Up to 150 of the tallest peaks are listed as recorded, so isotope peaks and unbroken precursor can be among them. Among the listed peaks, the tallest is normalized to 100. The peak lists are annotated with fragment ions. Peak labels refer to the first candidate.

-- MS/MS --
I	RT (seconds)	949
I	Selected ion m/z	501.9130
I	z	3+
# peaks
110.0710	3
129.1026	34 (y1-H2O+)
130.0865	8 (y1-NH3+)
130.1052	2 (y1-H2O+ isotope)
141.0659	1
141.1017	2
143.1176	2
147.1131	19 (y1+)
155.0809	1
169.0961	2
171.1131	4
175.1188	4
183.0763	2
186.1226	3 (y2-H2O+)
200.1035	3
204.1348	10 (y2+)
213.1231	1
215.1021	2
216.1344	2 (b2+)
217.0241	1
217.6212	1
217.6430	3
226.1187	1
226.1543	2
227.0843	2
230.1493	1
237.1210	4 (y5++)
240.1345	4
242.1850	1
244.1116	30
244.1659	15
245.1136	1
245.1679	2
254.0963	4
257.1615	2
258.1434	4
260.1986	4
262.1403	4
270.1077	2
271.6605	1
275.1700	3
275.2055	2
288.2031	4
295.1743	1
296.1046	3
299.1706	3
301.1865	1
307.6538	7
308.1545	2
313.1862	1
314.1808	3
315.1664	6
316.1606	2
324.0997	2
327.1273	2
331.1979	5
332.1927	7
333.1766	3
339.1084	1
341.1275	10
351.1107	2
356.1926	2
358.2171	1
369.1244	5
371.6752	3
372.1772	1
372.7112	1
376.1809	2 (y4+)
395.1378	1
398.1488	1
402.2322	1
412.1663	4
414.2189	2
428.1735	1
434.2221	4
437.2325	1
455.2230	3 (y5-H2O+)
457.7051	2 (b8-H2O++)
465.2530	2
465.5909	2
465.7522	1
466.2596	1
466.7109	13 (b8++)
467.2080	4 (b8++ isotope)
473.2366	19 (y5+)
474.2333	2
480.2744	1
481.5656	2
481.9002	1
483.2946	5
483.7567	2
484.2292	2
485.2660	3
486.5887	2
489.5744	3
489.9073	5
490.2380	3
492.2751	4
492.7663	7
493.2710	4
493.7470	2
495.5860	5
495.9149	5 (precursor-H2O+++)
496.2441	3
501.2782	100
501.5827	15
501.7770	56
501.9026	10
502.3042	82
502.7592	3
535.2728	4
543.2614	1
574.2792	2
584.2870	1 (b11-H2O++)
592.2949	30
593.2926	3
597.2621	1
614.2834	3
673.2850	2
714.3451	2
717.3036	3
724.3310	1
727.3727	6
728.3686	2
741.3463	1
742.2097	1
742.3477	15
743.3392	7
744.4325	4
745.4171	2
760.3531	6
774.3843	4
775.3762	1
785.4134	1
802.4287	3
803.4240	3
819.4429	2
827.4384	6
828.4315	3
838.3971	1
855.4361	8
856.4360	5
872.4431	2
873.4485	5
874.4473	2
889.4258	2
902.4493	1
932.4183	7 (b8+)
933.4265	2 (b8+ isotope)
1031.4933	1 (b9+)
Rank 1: SKEKESENVPGDGK
Match probability: 0.90
Mods: none
Calculated monoisotopic mass: 1502.7213 Da
Precursor mass error: -2.7 ppm
Bonds covered: 6 of 13
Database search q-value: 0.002
Protein: E3 ubiquitin-protein ligase RBBP6 (Rbbp6, P97868)
Protein positions: 917-930
Protein's organism: Mus musculus
Neutral mass: 1502.717 Da
Order not fixed by the main ion series: S1-K2, E3-N8, G11-D12

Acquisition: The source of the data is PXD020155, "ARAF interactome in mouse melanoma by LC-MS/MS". Origin (species): Mus musculus. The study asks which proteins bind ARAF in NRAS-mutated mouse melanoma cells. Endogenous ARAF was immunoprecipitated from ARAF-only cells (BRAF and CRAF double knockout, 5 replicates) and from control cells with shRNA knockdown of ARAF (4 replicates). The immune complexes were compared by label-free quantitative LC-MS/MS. Sample details: strain: NRAS-mutated mouse melanoma cells; material: cultured melanoma cells; medium: HAM F-12 with 10% fetal bovine serum; extract: anti-ARAF immunoprecipitation, on-bead tryptic digest. Protein digestion was performed with trypsin. Acquisition details: instrument Q Exactive HF-X, fragmentation HCD.